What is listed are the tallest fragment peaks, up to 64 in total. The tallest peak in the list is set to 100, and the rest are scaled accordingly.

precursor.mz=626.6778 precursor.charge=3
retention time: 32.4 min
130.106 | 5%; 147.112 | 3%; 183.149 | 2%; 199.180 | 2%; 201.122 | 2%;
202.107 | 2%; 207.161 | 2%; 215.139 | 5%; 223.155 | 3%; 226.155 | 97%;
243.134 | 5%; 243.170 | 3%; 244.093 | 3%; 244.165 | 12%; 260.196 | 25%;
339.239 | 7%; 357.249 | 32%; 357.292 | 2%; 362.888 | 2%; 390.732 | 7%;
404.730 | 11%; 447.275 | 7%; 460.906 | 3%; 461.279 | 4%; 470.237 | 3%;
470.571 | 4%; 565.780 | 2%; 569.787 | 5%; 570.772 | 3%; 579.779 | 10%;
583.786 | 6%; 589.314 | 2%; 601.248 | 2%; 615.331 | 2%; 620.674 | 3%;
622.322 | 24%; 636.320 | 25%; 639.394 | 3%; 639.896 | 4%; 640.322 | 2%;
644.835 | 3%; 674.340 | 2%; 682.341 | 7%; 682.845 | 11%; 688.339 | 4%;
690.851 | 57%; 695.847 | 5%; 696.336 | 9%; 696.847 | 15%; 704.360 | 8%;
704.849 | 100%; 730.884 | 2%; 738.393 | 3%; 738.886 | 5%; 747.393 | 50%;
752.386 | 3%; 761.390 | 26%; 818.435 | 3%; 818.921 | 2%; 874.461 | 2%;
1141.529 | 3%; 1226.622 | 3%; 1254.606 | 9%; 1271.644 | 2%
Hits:
1. LENEDRRSASLHLPKL, fairly confident, 90%
Error: -0.2 ppm
Share of listed intensity explained: 57%
Protein: Alpha-1-antitrypsin (SERPINA1, P01009)
Protein positions: 300-315
Ions assigned:
- y2, 260.196
- y3, 357.249
- y11^2+, 639.394
- b2, 243.134
- b5, 601.248
- b10^2+, 579.779
- b11, 1271.644
- b11^2+, 636.320
- b12^2+, 704.849
- b13^2+, 761.390
- y2-NH3, 243.170
- y3-H2O, 339.239
- y15-NH3^2+, 874.461
- b10-NH3, 1141.529
- b10-H2O^2+, 570.772
- b11-NH3, 1254.606
- b12-H2O^2+, 695.847
- b12-NH3^2+, 696.336
- b13-H2O^2+, 752.386
- a2, 215.139
- p-H2O^3+, 620.674
- internal-SL, 201.122
- internal-PK, 226.155
- internal-EN, 244.093
- y11^2+ M+1, 639.896

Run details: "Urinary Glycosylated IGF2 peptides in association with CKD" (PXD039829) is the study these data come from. The sample comes from Homo sapiens. Conditions of this sample: material: urine; method: CE-MS/MS, Orbitrap Velos, positive mode, HCD. Protease: none.